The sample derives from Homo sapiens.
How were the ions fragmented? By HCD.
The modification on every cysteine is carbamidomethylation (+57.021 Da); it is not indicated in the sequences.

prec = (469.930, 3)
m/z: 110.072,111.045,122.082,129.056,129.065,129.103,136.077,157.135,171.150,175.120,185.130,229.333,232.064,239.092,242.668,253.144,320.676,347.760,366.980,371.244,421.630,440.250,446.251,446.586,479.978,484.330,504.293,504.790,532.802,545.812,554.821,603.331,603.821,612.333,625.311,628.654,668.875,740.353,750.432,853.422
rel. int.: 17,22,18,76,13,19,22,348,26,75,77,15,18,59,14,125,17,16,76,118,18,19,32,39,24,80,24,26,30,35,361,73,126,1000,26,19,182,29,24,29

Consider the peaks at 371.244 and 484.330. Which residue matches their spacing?
gap=113.086; residue=leucine or isoleucine (L/I); residue mass=113.084

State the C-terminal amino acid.
R (arginine).

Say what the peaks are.
110.07 = immonium H; 157.14 = a(2); 175.12 = y(1); 185.13 = b(2); 242.67 = y(4)(2+); 320.68 = b(6)-H2O(2+); 371.24 = y(3); 446.25 = y(11)(3+); 446.59 = y(11)(3+) isotope; 484.33 = y(4); 504.29 = y(8)(2+); 504.79 = y(8)(2+) isotope; 545.81 = y(9)-H2O(2+); 554.82 = y(9)(2+); 603.33 = y(10)-H2O(2+); 603.82 = y(10)-NH3(2+); 612.33 = y(10)(2+); 668.88 = y(11)(2+); 750.43 = y(6)

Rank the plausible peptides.
ALDTTRHELPVR 99%